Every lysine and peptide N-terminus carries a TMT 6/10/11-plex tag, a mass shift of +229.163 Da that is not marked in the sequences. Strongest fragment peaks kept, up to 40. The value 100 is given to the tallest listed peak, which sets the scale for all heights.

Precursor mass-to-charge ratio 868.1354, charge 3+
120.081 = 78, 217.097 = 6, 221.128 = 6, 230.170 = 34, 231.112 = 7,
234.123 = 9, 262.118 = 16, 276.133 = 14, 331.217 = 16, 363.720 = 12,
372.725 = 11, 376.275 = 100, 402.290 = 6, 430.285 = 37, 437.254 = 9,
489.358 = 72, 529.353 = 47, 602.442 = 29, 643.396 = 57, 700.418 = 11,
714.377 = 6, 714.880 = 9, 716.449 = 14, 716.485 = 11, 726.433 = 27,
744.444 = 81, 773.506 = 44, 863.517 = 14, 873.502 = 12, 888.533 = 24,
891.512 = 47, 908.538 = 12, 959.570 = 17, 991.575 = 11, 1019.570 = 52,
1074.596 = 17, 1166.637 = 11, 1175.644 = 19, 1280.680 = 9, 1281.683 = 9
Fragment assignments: Imm-F = 120.081, intact tag = 230.170, internal FN-CO = 234.123, internal FN = 262.118, internal FQ = 276.133, b1+ = 331.217, y1+ = 376.275, a2+ = 402.290, b2+ = 430.285, y2+ = 489.358, b3+ = 529.353, y3+ = 602.442, b4+ = 643.396, a5+ = 716.449, y4+ = 716.485, b5-H2O+ = 726.433, b5+ = 744.444, y5+ = 773.506, a6+ = 863.517, b6-H2O+ = 873.502, y6+ = 888.533, b6+ = 891.512, y7+ = 959.570, a7+ = 991.575, b7+ = 1019.570, y8+ = 1074.596, b8+ = 1166.637, y9+ = 1175.644, b9+ = 1280.680, b9+ iso1 = 1281.683
Putative peptide: TVVNTFQFNFTDADGNLIK
Estimated probability: 99%
Mass error: -0.0 ppm; Intensity explained: 91%; Bonds covered: 18 of 18

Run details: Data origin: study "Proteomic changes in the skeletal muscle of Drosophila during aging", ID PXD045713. Species: Drosophila melanogaster. Experimental condition: run type: fraction series; strain: w1118; material: thorax (skeletal muscle), male; mixed conditions: age 1 week and 8 weeks; fraction: 3. Cleavage enzyme: trypsin. Fragmentation by HCD; spectra measured on Orbitrap Fusion.